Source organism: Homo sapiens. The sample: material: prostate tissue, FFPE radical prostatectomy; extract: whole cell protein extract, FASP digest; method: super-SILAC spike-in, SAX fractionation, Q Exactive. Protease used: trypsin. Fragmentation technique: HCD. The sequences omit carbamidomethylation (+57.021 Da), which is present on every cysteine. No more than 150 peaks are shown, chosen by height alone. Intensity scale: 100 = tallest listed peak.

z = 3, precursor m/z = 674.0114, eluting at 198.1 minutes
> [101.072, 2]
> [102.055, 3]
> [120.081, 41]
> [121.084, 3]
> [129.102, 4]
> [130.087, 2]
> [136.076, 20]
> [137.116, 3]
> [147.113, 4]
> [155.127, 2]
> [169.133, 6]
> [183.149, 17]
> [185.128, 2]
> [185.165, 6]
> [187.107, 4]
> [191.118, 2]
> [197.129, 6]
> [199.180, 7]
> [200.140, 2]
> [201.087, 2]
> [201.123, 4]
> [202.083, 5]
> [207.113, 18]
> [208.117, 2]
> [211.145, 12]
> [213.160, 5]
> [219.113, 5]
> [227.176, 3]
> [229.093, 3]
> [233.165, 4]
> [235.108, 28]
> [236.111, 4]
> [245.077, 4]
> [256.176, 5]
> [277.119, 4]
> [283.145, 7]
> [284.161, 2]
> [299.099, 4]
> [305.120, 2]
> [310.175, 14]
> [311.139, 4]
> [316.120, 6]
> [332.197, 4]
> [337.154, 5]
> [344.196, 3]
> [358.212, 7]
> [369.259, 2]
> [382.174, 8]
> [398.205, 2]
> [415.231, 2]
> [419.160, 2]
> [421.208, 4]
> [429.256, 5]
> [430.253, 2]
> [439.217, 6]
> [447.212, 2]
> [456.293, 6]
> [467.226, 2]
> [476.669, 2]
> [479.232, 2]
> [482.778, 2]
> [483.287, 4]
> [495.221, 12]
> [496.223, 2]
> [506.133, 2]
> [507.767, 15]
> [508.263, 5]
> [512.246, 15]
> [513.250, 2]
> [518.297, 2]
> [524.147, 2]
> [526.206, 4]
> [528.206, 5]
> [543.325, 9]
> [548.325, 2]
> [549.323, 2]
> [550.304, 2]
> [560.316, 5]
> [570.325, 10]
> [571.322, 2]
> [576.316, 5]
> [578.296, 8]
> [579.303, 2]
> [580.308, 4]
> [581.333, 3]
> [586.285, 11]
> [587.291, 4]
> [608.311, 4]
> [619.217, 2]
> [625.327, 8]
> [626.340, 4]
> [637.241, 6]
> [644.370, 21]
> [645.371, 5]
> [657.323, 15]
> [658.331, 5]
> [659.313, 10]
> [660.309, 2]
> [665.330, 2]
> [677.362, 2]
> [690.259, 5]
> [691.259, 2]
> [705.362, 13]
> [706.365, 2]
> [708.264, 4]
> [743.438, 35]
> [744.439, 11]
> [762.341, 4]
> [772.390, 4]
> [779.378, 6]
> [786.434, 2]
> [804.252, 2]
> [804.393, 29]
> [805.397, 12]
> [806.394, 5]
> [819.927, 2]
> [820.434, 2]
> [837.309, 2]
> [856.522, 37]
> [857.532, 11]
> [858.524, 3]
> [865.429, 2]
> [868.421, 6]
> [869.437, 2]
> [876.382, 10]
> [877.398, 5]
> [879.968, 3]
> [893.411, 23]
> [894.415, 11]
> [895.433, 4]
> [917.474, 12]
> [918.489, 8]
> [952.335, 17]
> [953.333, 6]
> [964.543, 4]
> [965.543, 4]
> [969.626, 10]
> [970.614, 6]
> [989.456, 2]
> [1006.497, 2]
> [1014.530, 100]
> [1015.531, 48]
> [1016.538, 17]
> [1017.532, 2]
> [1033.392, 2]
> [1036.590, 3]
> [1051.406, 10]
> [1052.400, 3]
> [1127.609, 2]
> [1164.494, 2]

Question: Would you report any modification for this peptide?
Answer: Nope.

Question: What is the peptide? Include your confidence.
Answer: YAFPVSNNLPLFAFEYK
ID confidence: near certain, 99%
Close rivals: none

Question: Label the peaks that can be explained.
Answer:
m/z 147.113: y1
m/z 310.175: y2
m/z 439.217: y3
m/z 586.285: y4
m/z 657.323: y5
m/z 804.393: y6
m/z 917.474: y7
m/z 1014.530: y8
m/z 507.767: y8++
m/z 1127.609: y9
m/z 819.927: y14++
m/z 235.108: b2
m/z 382.174: b3
m/z 479.232: b4
m/z 578.296: b5
m/z 665.330: b6
m/z 779.378: b7
m/z 893.411: b8
m/z 1006.497: b9
m/z 129.102: y1-H2O
m/z 130.087: y1-NH3
m/z 421.208: y3-H2O
m/z 762.341: b7-NH3
m/z 876.382: b8-NH3
m/z 207.113: a2
m/z 550.304: a5
m/z 169.133: int(PV-CO)
m/z 183.149: int(LP-CO)
m/z 187.107: int(VS)
m/z 191.118: int(AF-CO)
m/z 197.129: int(PV)
m/z 202.083: int(SN)
m/z 211.145: int(LP)
m/z 219.113: int(AF)
m/z 229.093: int(NN)
m/z 277.119: int(FE)
m/z 284.161: int(PVS)
m/z 332.197: int(LFA)
m/z 344.196: int(FPV)
m/z 358.212: int(PLF)
m/z 398.205: int(PVSN)
m/z 415.231: int(AFPV)
m/z 495.221: int(FAFE)
m/z 512.246: int(PVSNN)
m/z 576.316: int(PLFAF)
m/z 625.327: int(PVSNNL)
m/z 705.362: int(PLFAFE)
m/z 102.055: Imm-E
m/z 120.081: Imm-F
m/z 136.076: Imm-Y
m/z 121.084: Imm-F isotope
m/z 208.117: a2 isotope
m/z 236.111: b2 isotope
m/z 496.223: int(FAFE) isotope
m/z 513.250: int(PVSNN) isotope
m/z 579.303: b5 isotope
m/z 587.291: y4 isotope
m/z 658.331: y5 isotope
m/z 706.365: int(PLFAFE) isotope
m/z 805.397: y6 isotope
m/z 806.394: y6 2nd isotope
m/z 820.434: y14++ isotope
m/z 894.415: b8 isotope
m/z 1015.531: y8 isotope
m/z 1016.538: y8 2nd isotope
m/z 1017.532: y8 3rd isotope

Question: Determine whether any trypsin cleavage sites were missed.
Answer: Count: 0.

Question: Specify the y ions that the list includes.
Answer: y1, y2, y3, y4, y5, y6, y7, y8, y9 and y14.

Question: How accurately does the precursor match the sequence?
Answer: Theory gives m/z 674.0120; the error is then -0.9 ppm.

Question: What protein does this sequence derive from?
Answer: Phosphatidylinositol-3,5-bisphosphate 3-phosphatase MTMR2 (MTMR2, Q13614), residues 182 to 198.